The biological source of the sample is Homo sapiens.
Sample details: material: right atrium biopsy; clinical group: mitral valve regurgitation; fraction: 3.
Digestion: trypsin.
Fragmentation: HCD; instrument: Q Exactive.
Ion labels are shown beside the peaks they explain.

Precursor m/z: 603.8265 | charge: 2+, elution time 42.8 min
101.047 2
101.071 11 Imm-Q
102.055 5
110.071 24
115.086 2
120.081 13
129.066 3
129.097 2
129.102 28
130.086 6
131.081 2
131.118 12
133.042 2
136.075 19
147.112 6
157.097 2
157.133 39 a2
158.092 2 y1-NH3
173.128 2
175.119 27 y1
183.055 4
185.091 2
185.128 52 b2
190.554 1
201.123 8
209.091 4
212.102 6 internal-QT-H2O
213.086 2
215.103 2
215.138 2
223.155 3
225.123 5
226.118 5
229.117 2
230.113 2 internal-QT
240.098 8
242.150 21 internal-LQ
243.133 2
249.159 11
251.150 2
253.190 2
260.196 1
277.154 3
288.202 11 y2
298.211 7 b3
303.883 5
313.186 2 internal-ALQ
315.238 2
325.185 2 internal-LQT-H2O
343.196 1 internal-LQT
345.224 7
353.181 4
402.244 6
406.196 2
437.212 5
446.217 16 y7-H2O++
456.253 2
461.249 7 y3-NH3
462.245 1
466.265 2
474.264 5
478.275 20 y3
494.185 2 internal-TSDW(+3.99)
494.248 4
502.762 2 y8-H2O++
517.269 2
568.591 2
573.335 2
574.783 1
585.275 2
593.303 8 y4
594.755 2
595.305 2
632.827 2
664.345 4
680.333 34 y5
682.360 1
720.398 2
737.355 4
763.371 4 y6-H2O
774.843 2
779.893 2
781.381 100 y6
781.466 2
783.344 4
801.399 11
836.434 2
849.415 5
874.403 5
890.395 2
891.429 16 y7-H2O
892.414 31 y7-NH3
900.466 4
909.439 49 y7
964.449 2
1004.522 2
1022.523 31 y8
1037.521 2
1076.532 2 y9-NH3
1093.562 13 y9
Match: LALQTSDW(+3.99)IR
Confidence: fairly high, 90%
Runners-up: none in contention
Mods: oxidation to kynurenine on W8
Elemental formula: C53H87N15O17
Share of listed intensity explained: 62%
Residues the ladder does not order: none